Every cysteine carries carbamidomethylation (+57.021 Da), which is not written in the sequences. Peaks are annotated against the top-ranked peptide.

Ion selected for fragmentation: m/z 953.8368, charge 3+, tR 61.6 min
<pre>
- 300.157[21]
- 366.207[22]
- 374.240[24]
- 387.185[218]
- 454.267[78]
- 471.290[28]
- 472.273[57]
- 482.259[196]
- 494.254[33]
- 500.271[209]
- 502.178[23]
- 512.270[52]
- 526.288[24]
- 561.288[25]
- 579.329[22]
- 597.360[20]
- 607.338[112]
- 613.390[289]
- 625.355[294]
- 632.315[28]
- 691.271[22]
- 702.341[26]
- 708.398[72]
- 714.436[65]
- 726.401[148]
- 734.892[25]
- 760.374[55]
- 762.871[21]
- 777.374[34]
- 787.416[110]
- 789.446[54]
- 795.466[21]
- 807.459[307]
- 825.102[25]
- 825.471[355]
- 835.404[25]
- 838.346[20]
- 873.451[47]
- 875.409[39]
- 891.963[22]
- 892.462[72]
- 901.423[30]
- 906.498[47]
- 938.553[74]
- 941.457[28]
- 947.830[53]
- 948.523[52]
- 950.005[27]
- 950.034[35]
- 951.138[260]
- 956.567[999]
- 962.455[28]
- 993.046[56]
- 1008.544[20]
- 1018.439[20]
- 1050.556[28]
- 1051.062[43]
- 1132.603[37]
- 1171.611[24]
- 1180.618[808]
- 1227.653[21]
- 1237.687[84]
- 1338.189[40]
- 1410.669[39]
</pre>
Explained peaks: y23 2+ 1180.62, b4 387.19, b5 500.27, b5-H2O 482.26, y5-NH3 454.27, y26 3+ 892.46, a5 472.27, y20 2+ 993.05, b7 760.37, precursor-H2O 3+ 947.83, y21 2+ isotope 1051.06, y26 2+ 1338.19, b8 875.41, b9 962.46, y21 2+ 1050.56, y5 471.29, y4 374.24, y23-H2O 2+ 1171.61, b3 300.16, y9 795.47
Leading candidate: ALN[Deamidated]SLPYDSPGQAFVVFEKPAGVPAVGK [very likely, 90%]
Molecular formula: C133H203N31O39; Intensity explained: 34%; Cleavages seen: 10 of 27; Residues whose order the peaks leave open: A1-L2, P6-Y7, P10-K19, P20-V23, A25-K28

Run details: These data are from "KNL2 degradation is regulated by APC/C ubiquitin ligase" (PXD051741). Sample species: Arabidopsis thaliana. Sample conditions: extract: IgG bead affinity purification, in-gel tryptic digest. Digestion of the proteins employed trypsin. The instrument used was maXis.